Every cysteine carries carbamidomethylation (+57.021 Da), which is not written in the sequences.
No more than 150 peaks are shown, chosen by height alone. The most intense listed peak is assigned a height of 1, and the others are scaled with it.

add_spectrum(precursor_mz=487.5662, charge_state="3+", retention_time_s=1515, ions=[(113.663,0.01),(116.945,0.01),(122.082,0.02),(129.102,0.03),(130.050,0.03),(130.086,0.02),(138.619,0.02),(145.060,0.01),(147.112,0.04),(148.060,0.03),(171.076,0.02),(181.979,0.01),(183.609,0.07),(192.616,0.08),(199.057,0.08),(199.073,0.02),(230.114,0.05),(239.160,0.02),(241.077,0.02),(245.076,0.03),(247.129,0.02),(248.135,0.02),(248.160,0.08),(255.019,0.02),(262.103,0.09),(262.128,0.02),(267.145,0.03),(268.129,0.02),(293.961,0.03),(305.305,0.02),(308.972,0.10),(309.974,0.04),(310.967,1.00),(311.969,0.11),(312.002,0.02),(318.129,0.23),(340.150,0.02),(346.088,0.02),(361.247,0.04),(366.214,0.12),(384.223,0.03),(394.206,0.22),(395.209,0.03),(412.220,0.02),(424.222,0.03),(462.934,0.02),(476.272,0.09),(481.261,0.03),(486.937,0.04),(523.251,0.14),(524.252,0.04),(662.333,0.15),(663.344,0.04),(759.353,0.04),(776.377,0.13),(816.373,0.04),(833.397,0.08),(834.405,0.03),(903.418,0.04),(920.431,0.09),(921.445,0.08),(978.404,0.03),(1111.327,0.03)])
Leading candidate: PGGTVESGNGEDLTK
Confidence: 99%
Molecular formula: C59H97N17O26
Calculated mass: 1459.6791 Da
Intensity explained: 34%
Cleavages seen: 9 of 14
Measured neutral mass: 1459.677 Da
Fragment ions: y1-H2O (129.102); y1-NH3 (130.086); y1 (147.112); y2 (248.160); y3 (361.247); a5 (384.223); b5-H2O (394.206); b5-H2O iso1 (395.209); b5 (412.220); y4 (476.272); b6-H2O (523.251); b6-H2O iso1 (524.252); y6 (662.333); y7-NH3 (759.353); y7 (776.377); y8-NH3 (816.373); y8 (833.397); y8 iso1 (834.405); y9-NH3 (903.418); y9 (920.431)

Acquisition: The sample is from Homo sapiens. Protease used: trypsin. Fragmented using HCD.